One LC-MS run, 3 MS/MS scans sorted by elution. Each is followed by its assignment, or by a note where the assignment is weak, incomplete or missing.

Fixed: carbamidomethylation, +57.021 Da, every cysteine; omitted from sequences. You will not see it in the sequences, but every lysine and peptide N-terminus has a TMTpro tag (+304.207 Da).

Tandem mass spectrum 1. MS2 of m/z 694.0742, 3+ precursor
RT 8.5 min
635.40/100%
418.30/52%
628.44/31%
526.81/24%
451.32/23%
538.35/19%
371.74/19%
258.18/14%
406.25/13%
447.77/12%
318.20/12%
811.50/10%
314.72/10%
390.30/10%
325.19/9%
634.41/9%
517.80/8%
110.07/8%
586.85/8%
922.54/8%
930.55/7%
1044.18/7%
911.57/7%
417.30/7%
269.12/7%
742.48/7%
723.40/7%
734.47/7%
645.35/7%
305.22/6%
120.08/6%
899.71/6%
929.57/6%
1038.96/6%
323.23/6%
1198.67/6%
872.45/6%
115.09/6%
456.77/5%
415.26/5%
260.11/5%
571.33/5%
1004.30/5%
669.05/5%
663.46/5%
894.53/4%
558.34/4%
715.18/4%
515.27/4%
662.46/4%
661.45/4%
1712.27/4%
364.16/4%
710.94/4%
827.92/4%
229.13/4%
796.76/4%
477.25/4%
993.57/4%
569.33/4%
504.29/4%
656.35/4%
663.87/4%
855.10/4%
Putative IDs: {"LPINSTRAGMVPSK isolated at M+1": 0.85, "none of these": 0.15}
Modifications: only the fixed ones | Formula: C79[13C]14H161N21[15N]4O25S | Observed mass: 2079.201 Da (M+1 peak)
Assigned peaks:
m/z 451.32: y1
m/z 538.35: y2
m/z 635.40: y3
m/z 318.20: y3(2+)
m/z 734.47: y4
m/z 922.54: y6
m/z 993.57: y7
m/z 418.30: b1
m/z 628.44: b3
m/z 742.48: b4
m/z 930.55: b6
m/z 811.50: b5-H2O
m/z 390.30: a1
m/z 260.11: internal AGM
m/z 325.19: internal PIN

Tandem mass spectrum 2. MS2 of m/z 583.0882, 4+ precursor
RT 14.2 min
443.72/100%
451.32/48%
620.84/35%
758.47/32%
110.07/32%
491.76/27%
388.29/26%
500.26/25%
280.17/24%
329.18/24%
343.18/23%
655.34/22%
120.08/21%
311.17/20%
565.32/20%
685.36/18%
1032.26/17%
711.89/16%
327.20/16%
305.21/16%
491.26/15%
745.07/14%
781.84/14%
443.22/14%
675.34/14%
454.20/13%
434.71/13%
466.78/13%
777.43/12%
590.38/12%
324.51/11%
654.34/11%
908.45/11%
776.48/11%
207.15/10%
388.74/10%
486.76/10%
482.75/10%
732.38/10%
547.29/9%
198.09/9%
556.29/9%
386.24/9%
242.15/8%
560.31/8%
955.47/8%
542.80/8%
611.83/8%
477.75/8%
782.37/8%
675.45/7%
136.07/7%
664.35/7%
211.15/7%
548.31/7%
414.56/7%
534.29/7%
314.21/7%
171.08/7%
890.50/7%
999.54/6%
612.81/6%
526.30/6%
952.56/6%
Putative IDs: {"NEHNSILQSLLET(-h2o)LK": 0.60, "NEHNSILQSLLE(-h2o)TLK": 0.25, "none of these": 0.15}
Observed mass: 2328.324 Da
Assigned peaks (top candidate):
m/z 451.32: y1
m/z 776.48: y4
m/z 388.74: y4(2+)
m/z 685.36: b3
m/z 343.18: b3(2+)
m/z 443.72: b5(2+)
m/z 500.26: b6(2+)
m/z 620.84: b8(2+)
m/z 664.35: b9(2+)
m/z 777.43: b11(2+)
m/z 758.47: y4-H2O
m/z 782.37: b4-NH3
m/z 434.71: b5-H2O(2+)
m/z 491.26: b6-H2O(2+)
m/z 611.83: b8-H2O(2+)
m/z 655.34: b9-H2O(2+)
m/z 311.17: internal LQS-H2O
m/z 314.21: internal SIL
m/z 329.18: internal LQS
m/z 110.07: immonium H
m/z 305.21: intact tag

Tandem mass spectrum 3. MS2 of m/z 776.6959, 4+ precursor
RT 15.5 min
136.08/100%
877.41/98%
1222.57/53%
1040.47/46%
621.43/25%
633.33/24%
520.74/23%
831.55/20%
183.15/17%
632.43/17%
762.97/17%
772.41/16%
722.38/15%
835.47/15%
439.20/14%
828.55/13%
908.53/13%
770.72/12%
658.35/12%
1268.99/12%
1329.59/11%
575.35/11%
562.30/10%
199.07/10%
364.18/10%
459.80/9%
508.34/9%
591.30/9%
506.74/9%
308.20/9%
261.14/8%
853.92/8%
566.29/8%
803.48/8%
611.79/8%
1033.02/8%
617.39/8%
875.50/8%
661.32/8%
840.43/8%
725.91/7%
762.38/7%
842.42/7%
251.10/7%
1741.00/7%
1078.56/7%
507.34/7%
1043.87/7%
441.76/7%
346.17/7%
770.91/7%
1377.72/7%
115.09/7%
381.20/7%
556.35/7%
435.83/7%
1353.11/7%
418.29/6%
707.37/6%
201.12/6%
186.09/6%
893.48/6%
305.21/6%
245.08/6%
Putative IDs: {"GAAAM(ox)IPGPQ(deam)TVATEIRSLSPIIGK": 0.60, "GAAAM(ox)IPGPQTVATEIRSLSPIIGK isolated at M+1": 0.20, "none of these": 0.20}
Observed mass: 3102.754 Da
Assigned peaks (top candidate):
m/z 508.34: y2
m/z 621.43: y3
m/z 831.55: y5
m/z 459.80: y6(2+)
m/z 575.35: b4
m/z 722.38: b5
m/z 835.47: b6
m/z 507.34: y7-H2O(2+)
m/z 305.21: intact tag

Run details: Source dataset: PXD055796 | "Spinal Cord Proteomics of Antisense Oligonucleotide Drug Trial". Source species: Homo sapiens. Post-mortem spinal cord tissue from C9orf72 ALS patients treated with the antisense oligonucleotide BIIB078, untreated C9orf72 ALS cases and controls was profiled by global proteomics to assess target engagement and proteome changes. Samples were TMT-multiplexed in two batches, each fractionated offline by high-pH reversed-phase chromatography. Urea lysis, LysC/trypsin digestion, HLB desalting, TMT labelling with a pooled internal standard per batch, high-pH reversed-phase offline fractionation, nano C18 180-min gradient, data-dependent HCD MS/MS on Orbitrap Astral. The sample: run type: fraction series; material: spinal cord tissue; extract: high-pH reversed-phase peptide fraction; fraction: 25. Digestion of the proteins employed trypsin. Recorded with HCD fragmentation (instrument: Orbitrap Astral).